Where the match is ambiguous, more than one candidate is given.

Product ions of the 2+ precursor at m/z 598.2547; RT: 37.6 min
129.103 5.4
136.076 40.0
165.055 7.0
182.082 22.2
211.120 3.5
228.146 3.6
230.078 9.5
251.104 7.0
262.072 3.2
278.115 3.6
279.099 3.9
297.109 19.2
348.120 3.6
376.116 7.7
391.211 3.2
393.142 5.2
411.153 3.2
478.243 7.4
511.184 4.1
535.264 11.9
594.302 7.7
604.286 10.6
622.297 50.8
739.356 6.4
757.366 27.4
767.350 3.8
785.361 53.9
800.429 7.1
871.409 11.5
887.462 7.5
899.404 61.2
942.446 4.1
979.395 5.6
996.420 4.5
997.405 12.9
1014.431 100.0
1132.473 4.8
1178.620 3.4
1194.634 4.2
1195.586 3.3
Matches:
1) ARYSGSYNDY 99%
Elemental formula: C52H70N14O19
Monoisotopic mass: 1194.4942 Da
Mass error: +0.6 ppm
Intensity explained: 86%
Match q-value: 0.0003
From protein: RNA-binding protein 14 (RBM14, Q96PK6)
Residues the ladder does not order: A1-R2
Identified fragments:
* 136.076 = imm. Y
* 182.082 = y_1
* 211.120 = b_2-NH3
* 228.146 = b_2
* 230.078 = internal-ND
* 251.104 = internal-YS
* 278.115 = internal-YN
* 279.099 = y_2-H2O
* 297.109 = y_2
* 391.211 = b_3
* 393.142 = y_3-H2O
* 411.153 = y_3
* 478.243 = b_4
* 535.264 = b_5
* 594.302 = a_6
* 604.286 = b_6-H2O
* 622.297 = b_6
* 757.366 = a_7
* 767.350 = b_7-H2O
* 785.361 = b_7
* 871.409 = a_8
* 899.404 = b_8
* 996.420 = b_9-H2O
* 997.405 = b_9-NH3
* 1014.431 = b_9

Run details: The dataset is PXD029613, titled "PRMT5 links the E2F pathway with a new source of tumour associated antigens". Organism of origin: Homo sapiens. The workflow contained no protease digestion step. Instrument used: Orbitrap Fusion Lumos.